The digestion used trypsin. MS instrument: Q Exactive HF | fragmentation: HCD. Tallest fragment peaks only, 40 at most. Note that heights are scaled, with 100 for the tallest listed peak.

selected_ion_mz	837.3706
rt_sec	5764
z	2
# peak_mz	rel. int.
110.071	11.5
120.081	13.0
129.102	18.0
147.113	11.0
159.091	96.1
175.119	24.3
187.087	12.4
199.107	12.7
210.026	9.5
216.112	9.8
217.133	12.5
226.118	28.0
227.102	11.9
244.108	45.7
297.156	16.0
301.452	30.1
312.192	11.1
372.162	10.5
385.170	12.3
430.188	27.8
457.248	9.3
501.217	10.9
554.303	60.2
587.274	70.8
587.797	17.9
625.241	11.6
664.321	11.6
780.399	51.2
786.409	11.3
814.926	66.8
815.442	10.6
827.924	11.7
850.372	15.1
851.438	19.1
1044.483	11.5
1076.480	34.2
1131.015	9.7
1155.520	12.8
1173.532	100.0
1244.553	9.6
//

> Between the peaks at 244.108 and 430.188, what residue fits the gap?
Difference 186.080, in line with tryptophan (W) (residue mass 186.079).

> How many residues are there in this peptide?
15 residues.

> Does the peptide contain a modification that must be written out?
No, nothing to report.

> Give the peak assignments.
y1 +K: 147.113
y6: 664.321
y8 +GE: 850.372
y10 +PE: 1076.480
y11 +P: 1173.532
y11 2+: 587.274
y12 +A: 1244.553
b2 +GW: 244.108
b3 +W: 430.188
b4 +A: 501.217
y1-H2O: 129.102
y11-H2O: 1155.520
a2: 216.112
int PE-CO: 199.107
int PE: 227.102
imm W: 159.091

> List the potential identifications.
GWWAPPEGEDSVSEK (0.90)

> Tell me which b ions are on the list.
b2, b3 and b4.